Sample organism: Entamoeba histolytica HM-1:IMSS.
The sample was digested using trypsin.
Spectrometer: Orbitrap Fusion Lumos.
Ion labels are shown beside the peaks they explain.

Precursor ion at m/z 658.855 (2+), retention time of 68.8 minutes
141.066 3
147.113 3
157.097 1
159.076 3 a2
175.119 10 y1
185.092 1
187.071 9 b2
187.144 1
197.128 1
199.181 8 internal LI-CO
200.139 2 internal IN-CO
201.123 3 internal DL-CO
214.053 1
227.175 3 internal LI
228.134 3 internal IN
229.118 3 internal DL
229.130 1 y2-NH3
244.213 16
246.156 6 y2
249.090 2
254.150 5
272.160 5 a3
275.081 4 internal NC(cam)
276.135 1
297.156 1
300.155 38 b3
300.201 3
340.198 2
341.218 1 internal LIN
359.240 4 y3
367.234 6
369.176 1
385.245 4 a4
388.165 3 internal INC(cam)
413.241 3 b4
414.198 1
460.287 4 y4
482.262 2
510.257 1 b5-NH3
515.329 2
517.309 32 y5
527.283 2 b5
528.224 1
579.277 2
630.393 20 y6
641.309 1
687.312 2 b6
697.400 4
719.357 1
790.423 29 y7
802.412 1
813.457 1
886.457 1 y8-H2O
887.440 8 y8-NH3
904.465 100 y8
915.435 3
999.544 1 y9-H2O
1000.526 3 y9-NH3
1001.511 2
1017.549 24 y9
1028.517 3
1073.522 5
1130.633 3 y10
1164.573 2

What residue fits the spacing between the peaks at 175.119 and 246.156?
The residue matching the gap of 71.037 is alanine (A), residue mass 71.037.

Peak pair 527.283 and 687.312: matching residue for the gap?
gap=160.029; residue=cysteine (C) with carbamidomethylation; residue mass=160.031

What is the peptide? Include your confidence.
ADLINC(cam)LGTIAR
Estimated probability: 0.99

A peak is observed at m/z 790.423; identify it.
m/z 790.423 is assigned as y7, that is, the last 7 residues (CLGTIAR), charge 1+.